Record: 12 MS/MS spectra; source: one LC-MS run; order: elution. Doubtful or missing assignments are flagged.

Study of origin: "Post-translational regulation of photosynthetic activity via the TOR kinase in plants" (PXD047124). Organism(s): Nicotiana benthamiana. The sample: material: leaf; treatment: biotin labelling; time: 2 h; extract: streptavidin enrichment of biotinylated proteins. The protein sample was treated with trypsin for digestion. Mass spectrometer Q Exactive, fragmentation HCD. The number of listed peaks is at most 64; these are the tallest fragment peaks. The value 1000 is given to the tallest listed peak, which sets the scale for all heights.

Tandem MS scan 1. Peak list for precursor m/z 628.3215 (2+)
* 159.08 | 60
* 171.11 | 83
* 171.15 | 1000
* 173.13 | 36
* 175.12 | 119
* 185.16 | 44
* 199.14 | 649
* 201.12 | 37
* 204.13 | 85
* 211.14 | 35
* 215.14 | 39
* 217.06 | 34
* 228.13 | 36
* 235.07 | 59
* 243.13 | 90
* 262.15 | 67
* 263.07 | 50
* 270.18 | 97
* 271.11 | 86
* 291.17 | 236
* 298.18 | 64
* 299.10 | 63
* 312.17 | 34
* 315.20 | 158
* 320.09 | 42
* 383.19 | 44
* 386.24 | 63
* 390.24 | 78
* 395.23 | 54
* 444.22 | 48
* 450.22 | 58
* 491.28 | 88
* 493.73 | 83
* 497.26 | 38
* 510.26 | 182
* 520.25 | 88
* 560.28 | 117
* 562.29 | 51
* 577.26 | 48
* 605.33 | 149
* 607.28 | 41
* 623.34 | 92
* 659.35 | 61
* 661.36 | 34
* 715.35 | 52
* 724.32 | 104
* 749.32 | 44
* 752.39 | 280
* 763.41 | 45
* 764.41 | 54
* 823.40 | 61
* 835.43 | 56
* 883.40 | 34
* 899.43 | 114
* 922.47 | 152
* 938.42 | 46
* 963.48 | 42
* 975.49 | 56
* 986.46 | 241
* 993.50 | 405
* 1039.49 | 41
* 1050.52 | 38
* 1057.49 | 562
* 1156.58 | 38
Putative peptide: VVASM[Oxidation]FNTVSGK, 99%
Mods: oxidation on M5; Elemental formula: C54H90N14O18S; Precursor mass error: +0.5 ppm; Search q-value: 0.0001; Precursor neutral mass: 1254.628 Da
Assignments: {"204.13": "y2", "291.17": "y3", "390.24": "y4", "491.28": "y5", "605.33": "y6", "752.39": "y7", "899.43": "y8", "450.22": "y8^2", "986.46": "y9", "493.73": "y9^2", "1057.49": "y10", "1156.58": "y11", "199.14": "b2", "270.18": "b3", "835.43": "y8-CH4SO", "993.50": "y10-CH4SO", "1039.49": "y10-H2O", "520.25": "y10-H2O^2", "171.15": "a2", "159.08": "internal AS", "171.11": "internal VA", "173.13": "internal TV-CO", "201.12": "internal TV", "217.06": "internal SM[Oxidation]-H2O", "235.07": "internal SM[Oxidation]"}

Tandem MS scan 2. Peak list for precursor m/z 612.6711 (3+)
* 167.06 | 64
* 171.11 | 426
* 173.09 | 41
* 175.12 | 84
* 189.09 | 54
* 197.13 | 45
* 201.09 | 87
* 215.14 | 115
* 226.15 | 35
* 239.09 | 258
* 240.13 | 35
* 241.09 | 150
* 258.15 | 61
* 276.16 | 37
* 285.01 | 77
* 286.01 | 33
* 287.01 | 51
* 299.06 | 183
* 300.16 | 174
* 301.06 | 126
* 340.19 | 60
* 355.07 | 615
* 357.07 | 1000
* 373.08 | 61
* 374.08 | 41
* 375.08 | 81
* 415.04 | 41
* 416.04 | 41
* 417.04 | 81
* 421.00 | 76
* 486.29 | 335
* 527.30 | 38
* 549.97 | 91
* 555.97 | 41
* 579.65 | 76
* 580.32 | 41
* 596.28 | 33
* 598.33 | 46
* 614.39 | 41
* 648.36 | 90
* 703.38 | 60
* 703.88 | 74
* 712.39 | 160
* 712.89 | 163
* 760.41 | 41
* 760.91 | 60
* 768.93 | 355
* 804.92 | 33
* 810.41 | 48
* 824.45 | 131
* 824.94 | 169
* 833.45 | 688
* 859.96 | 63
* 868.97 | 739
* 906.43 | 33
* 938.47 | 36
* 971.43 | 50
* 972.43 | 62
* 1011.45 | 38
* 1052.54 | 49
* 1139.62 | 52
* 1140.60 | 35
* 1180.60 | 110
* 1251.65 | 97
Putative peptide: VAEIQRPGENQKPLEK, 99%
Mods: none; Elemental formula: C79H134N24O26; Precursor mass error: +0.7 ppm; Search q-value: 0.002; Precursor neutral mass: 1834.991 Da
Assignments: {"276.16": "y2", "486.29": "y4", "614.39": "y5", "1139.62": "y10", "648.36": "y11^2", "712.39": "y12^2", "768.93": "y13^2", "833.45": "y14^2", "868.97": "y15^2", "579.65": "y15^3", "171.11": "b2", "300.16": "b3", "258.15": "y2-H2O", "703.38": "y12-H2O^2", "703.88": "y12-NH3^2", "760.41": "y13-NH3^2", "824.45": "y14-H2O^2", "824.94": "y14-NH3^2", "859.96": "y15-H2O^2", "173.09": "internal AE-CO", "201.09": "internal AE", "226.15": "internal KP", "340.19": "internal PLE", "527.30": "internal EIQR", "712.89": "y12^2 13C", "760.91": "y13-NH3^2 13C"}

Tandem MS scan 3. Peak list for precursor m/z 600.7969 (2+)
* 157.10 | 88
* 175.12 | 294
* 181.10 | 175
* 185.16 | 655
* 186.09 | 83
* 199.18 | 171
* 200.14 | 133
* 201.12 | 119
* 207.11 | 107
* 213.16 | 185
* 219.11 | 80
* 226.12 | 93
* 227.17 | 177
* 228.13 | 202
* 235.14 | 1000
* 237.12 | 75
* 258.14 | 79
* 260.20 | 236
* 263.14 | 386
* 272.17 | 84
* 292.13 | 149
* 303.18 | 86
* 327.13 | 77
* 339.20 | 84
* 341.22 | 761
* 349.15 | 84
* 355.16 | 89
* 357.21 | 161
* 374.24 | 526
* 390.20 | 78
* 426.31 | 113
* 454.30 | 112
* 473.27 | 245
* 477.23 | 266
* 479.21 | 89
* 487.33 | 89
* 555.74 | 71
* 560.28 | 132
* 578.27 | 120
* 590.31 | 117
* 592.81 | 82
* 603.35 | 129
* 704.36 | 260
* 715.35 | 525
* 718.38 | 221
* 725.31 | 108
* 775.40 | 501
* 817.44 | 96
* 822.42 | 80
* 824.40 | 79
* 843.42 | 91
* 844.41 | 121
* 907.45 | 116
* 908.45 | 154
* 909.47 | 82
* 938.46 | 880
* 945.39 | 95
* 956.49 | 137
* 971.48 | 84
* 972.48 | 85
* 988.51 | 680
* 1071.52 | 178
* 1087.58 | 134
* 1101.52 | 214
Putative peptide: VYYANLSNEK, 99%
Mods: none; Elemental formula: C54H81N13O18; Precursor mass error: -2.5 ppm; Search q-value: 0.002; Precursor neutral mass: 1199.579 Da
Assignments: {"390.20": "y3", "477.23": "y4", "590.31": "y5", "704.36": "y6", "775.40": "y7", "938.46": "y8", "1101.52": "y9", "263.14": "b2", "258.14": "y2-H2O", "235.14": "a2", "349.15": "internal YAN"}
Looks chimeric with: IVGNVDTNQLK (2+), giving b2 213.16, y2 260.20, y5 603.35, y6 718.38, y7 817.44, y9 988.51, y10 1087.58

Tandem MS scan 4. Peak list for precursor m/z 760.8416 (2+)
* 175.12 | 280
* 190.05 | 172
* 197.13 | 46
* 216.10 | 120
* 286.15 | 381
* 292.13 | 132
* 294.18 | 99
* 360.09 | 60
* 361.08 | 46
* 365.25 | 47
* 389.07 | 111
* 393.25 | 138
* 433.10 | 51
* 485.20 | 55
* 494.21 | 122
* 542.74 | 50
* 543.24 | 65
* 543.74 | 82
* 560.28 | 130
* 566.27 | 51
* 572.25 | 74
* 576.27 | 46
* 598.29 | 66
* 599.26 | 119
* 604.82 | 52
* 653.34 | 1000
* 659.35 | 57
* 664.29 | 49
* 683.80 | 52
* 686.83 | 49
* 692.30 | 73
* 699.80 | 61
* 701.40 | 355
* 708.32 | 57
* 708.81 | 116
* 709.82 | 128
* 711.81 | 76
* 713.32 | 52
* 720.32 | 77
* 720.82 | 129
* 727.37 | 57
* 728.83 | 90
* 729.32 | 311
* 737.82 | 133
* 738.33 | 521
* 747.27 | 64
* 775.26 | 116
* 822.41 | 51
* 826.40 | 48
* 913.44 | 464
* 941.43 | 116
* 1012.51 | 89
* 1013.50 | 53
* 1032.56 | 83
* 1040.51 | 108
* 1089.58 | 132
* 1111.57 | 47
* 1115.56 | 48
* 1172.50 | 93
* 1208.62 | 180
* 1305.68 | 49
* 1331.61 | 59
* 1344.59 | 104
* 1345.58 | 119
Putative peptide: [Acetyl]-M[Oxidation]YQVDIDHGQEK, 90%
Mods: acetylation on the N-terminus and oxidation on M1; Elemental formula: C64H97N17O24S; Precursor mass error: +4.8 ppm; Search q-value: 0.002; Precursor neutral mass: 1519.669 Da
Assignments: {"598.29": "y5", "713.32": "y6", "826.40": "y7", "941.43": "y8", "1040.51": "y9", "1331.61": "y11", "190.05": "b1", "576.27": "y10-NH3^2"}

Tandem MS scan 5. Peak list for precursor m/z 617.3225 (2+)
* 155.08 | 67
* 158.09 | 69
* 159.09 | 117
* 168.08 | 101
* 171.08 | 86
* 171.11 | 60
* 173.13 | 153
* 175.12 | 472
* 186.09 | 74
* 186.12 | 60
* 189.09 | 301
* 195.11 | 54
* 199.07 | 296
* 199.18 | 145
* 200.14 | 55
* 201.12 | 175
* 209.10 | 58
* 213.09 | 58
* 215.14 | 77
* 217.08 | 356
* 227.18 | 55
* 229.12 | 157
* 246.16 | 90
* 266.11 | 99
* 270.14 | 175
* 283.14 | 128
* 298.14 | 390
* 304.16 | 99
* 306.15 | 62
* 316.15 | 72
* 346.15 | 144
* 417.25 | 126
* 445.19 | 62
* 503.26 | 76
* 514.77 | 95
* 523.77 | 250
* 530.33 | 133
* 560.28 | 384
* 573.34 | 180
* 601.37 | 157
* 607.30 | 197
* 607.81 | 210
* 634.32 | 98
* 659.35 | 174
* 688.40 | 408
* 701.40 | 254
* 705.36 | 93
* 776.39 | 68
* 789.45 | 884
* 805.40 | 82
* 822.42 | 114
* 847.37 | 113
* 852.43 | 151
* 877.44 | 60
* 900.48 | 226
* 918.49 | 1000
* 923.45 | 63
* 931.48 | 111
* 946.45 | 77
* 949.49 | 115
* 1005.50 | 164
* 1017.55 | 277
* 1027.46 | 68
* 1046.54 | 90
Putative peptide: DTVETSALIER, 99%
Mods: none; Elemental formula: C51H88N14O21; Precursor mass error: +4.5 ppm; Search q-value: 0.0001; Precursor neutral mass: 1232.630 Da
Assignments: {"175.12": "y1", "304.16": "y2", "417.25": "y3", "530.33": "y4", "601.37": "y5", "688.40": "y6", "789.45": "y7", "918.49": "y8", "1017.55": "y9", "217.08": "b2", "316.15": "b3", "445.19": "b4", "158.09": "y1-NH3", "900.48": "y8-H2O", "199.07": "b2-H2O", "298.14": "b3-H2O", "189.09": "a2", "173.13": "internal TV-CO", "199.18": "internal LI-CO", "201.12": "internal TV", "227.18": "internal LI", "229.12": "internal VE"}

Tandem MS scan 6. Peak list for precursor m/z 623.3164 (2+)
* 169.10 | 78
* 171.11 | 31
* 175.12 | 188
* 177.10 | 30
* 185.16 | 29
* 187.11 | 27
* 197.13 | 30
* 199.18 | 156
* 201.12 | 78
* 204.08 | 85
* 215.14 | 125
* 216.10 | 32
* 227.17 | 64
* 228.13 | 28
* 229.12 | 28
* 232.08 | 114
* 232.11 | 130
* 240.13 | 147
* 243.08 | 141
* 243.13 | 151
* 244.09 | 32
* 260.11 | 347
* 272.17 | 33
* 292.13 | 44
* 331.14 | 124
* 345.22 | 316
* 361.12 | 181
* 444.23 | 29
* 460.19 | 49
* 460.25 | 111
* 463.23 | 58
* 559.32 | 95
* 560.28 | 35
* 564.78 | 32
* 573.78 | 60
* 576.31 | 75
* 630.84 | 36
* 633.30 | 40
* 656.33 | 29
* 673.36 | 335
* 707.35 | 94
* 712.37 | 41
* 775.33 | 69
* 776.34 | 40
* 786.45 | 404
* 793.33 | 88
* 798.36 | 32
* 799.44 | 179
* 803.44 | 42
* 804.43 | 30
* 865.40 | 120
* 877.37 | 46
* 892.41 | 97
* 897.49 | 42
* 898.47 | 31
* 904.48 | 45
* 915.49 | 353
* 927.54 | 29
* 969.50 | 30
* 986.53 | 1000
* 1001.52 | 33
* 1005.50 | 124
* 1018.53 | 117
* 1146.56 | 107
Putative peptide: VC[Carbamidomethyl]AELNVDGLR, 99%
Mods: carbamidomethylation on C2; Elemental formula: C51H88N16O18S; Precursor mass error: -0.1 ppm; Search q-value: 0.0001; Precursor neutral mass: 1244.618 Da
Assignments: {"175.12": "y1", "345.22": "y3", "460.25": "y4", "559.32": "y5", "673.36": "y6", "786.45": "y7", "915.49": "y8", "986.53": "y9", "1146.56": "y10", "573.78": "y10^2", "260.11": "b2", "331.14": "b3", "460.19": "b4", "656.33": "y6-NH3", "897.49": "y8-H2O", "898.47": "y8-NH3", "969.50": "y9-NH3", "564.78": "y10-H2O^2", "232.11": "a2", "171.11": "internal GL", "204.08": "internal C[Carbamidomethyl]A-CO", "215.14": "internal EL-CO", "228.13": "internal LN", "232.08": "internal C[Carbamidomethyl]A", "243.13": "internal EL", "361.12": "internal C[Carbamidomethyl]AE"}

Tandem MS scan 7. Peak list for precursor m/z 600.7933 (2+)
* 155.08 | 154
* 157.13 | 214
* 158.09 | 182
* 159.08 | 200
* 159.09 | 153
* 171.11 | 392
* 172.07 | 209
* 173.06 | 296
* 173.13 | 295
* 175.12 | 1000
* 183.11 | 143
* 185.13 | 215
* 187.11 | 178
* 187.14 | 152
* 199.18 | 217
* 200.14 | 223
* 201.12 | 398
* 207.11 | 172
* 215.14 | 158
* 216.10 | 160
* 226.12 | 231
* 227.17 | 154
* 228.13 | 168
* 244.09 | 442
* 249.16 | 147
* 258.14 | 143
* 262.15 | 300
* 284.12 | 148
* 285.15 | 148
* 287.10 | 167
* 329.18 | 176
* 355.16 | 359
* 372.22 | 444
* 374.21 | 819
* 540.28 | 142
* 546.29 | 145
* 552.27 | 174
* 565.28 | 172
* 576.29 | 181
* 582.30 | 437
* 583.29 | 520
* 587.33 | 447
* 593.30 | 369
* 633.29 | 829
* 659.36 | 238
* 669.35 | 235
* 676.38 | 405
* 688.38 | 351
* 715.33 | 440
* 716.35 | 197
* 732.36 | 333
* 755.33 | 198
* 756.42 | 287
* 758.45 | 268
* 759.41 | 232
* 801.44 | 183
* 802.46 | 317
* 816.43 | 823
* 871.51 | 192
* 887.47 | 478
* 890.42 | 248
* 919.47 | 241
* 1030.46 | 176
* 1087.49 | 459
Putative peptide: LGDSIYFEEK, 90%
Mods: none; Elemental formula: C55H81N11O19; Precursor mass error: +0.9 ppm; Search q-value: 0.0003; Precursor neutral mass: 1199.572 Da
Assignments: {"552.27": "y4", "715.33": "y5", "1030.46": "y8", "1087.49": "y9", "171.11": "b2", "355.16": "b4-H2O", "258.14": "a3"}

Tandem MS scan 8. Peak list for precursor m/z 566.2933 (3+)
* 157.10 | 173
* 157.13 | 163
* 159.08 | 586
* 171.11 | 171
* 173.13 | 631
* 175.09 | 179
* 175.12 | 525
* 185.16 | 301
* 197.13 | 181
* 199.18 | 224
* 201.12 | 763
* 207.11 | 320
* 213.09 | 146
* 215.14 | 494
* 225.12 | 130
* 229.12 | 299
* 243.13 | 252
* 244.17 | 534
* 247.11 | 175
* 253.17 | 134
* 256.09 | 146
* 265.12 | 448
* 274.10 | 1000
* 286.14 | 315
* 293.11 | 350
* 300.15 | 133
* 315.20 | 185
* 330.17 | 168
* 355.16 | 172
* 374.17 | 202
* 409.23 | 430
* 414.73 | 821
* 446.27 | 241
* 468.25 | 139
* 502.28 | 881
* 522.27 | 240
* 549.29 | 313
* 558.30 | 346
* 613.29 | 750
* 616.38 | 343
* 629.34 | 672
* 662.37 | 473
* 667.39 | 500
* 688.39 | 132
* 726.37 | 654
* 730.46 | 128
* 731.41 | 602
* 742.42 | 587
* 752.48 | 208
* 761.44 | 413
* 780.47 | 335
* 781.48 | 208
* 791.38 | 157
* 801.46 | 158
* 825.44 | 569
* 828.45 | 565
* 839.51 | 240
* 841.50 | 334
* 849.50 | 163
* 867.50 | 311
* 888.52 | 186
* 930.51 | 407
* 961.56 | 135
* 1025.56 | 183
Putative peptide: SADLGVESIVIGM[Oxidation]PHR, 99%
Mods: oxidation on M13; Elemental formula: C72H121N21O24S; Precursor mass error: -2.0 ppm; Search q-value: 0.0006; Precursor neutral mass: 1695.858 Da
Assignments: {"175.12": "y1", "409.23": "y3", "613.29": "y5", "726.37": "y6", "825.44": "y7", "1025.56": "y9", "159.08": "b2", "274.10": "b3", "549.29": "y5-CH4SO", "662.37": "y6-CH4SO", "761.44": "y7-CH4SO", "961.56": "y9-CH4SO", "256.09": "b3-H2O", "286.14": "internal DLG", "300.15": "internal ADL", "330.17": "internal ESI"}

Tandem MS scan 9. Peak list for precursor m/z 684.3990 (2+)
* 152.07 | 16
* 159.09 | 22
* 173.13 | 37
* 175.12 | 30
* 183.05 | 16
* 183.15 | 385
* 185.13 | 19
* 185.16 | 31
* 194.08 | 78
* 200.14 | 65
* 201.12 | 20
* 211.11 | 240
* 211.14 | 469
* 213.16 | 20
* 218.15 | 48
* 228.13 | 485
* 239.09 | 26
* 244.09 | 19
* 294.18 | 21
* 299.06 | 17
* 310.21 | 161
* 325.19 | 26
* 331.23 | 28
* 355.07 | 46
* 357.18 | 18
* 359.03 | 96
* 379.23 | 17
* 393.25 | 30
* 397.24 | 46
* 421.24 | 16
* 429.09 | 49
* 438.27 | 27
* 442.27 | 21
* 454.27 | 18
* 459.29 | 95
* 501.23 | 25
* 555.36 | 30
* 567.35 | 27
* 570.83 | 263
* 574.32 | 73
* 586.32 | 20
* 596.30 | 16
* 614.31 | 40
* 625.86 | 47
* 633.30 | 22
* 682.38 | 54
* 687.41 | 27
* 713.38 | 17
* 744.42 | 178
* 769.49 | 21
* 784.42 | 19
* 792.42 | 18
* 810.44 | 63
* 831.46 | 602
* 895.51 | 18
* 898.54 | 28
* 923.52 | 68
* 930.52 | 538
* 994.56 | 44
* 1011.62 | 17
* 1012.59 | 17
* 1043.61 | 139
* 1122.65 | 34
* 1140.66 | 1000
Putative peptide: ASPTLETIGPLIR, 60%
Precursor neutral mass: 1366.783 Da
Assignments: {"175.12": "y1", "555.36": "y5", "769.49": "y7", "898.54": "y8", "1011.62": "y9", "357.18": "b4", "228.13": "a3"}

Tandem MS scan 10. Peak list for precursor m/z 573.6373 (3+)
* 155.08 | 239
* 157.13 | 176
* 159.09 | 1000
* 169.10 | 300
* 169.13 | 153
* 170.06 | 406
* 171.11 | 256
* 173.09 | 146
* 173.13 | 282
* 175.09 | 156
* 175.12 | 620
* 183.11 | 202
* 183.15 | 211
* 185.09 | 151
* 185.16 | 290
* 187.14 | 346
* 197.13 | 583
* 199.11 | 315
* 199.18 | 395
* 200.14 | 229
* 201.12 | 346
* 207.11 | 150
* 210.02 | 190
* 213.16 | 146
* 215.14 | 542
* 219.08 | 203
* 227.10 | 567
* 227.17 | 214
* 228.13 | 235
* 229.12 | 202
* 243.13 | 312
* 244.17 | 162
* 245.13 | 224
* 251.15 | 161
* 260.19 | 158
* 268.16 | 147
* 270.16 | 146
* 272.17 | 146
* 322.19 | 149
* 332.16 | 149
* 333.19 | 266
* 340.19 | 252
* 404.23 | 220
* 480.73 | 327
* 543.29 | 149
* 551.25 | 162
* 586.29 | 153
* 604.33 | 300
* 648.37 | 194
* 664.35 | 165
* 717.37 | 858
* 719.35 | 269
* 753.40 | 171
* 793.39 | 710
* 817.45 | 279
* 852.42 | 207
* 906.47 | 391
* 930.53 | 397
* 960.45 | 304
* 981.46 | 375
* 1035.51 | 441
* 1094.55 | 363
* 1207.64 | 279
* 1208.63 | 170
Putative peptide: ITAPEILEDEWFKK, 90%
Mods: none; Elemental formula: C81H123N17O24; Precursor mass error: -1.5 ppm; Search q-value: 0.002; Precursor neutral mass: 1717.890 Da
Assignments: {"852.42": "y6", "981.46": "y7", "1094.55": "y8", "1207.64": "y9", "604.33": "y9^2", "717.37": "y11^2", "215.14": "b2", "197.13": "b2-H2O", "268.16": "b3-H2O", "187.14": "a2", "340.19": "internal PEI", "159.09": "imm(W)"}

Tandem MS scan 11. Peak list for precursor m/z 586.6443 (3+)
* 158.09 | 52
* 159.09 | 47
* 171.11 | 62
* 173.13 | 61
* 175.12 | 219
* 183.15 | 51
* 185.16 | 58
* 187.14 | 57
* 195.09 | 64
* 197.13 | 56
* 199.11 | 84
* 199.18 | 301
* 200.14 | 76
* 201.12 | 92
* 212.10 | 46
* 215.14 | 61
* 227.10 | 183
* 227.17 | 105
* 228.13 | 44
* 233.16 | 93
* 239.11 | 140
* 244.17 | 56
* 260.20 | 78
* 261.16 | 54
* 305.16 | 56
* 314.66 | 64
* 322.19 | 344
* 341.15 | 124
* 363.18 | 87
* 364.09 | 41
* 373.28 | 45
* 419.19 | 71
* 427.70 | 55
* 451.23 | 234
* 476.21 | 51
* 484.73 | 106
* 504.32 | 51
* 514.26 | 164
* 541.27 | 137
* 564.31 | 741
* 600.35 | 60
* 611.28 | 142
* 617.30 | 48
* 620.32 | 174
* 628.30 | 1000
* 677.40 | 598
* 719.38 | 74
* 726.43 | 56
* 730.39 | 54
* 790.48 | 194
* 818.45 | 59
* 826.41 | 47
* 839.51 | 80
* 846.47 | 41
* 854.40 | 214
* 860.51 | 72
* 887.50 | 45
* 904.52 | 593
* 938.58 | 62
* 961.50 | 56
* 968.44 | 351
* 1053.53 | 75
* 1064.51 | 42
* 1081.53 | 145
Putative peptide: LREDNPENLLLEFR, 99%
Mods: none; Elemental formula: C77H124N22O25; Precursor mass error: +0.2 ppm; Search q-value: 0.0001; Precursor neutral mass: 1756.911 Da
Assignments: {"175.12": "y1", "322.19": "y2", "451.23": "y3", "564.31": "y4", "677.40": "y5", "790.48": "y6", "904.52": "y7", "514.26": "b4", "628.30": "b5", "314.66": "b5^2", "363.18": "b6^2", "854.40": "b7", "427.70": "b7^2", "968.44": "b8", "484.73": "b8^2", "1081.53": "b9", "541.27": "b9^2", "158.09": "y1-NH3", "305.16": "y2-NH3", "887.50": "y7-NH3", "611.28": "b5-NH3", "419.19": "b7-NH3^2", "476.21": "b8-NH3^2", "1064.51": "b9-NH3", "826.41": "a7", "1053.53": "a9", "199.11": "internal PE-CO", "199.18": "internal LL-CO", "200.14": "internal NL-CO", "212.10": "internal NP", "227.10": "internal PE", "227.17": "internal LL", "228.13": "internal NL", "341.15": "internal NPE"}

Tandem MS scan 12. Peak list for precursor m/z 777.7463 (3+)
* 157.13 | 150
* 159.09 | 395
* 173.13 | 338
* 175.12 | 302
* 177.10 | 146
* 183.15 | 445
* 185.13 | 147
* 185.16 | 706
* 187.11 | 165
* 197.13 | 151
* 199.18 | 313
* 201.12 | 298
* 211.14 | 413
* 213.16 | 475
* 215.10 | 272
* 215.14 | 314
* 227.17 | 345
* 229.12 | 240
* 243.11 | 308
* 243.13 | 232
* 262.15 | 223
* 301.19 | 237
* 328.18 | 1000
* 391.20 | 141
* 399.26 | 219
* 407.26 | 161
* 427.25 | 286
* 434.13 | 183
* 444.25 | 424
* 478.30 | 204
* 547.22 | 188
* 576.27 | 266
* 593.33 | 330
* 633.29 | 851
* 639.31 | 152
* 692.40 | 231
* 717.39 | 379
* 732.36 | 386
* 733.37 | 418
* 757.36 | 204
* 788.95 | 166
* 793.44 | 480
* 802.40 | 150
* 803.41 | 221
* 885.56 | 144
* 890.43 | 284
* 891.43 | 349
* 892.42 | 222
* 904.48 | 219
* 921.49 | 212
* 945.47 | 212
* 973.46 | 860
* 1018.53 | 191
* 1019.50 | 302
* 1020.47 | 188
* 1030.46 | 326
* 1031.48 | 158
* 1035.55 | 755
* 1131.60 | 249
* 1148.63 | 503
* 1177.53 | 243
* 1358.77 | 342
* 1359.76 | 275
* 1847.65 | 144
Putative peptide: VDLVIDM[Oxidation]GNPLLNQTVDAFLK, 99%
Mods: oxidation on M7; Elemental formula: C104H171N25O33S; Precursor mass error: -0.9 ppm; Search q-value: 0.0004; Precursor neutral mass: 2330.217 Da
Assignments: {"407.26": "y3", "478.30": "y4", "593.33": "y5", "692.40": "y6", "793.44": "y7", "921.49": "y8", "1035.55": "y9", "1148.63": "y10", "1358.77": "y12", "215.10": "b2", "328.18": "b3", "427.25": "b4", "802.40": "b7", "973.46": "b9", "904.48": "y8-NH3", "1018.53": "y9-NH3", "1131.60": "y10-NH3", "187.11": "a2", "399.26": "a4", "945.47": "a9", "434.13": "internal DM[Oxidation]GN"}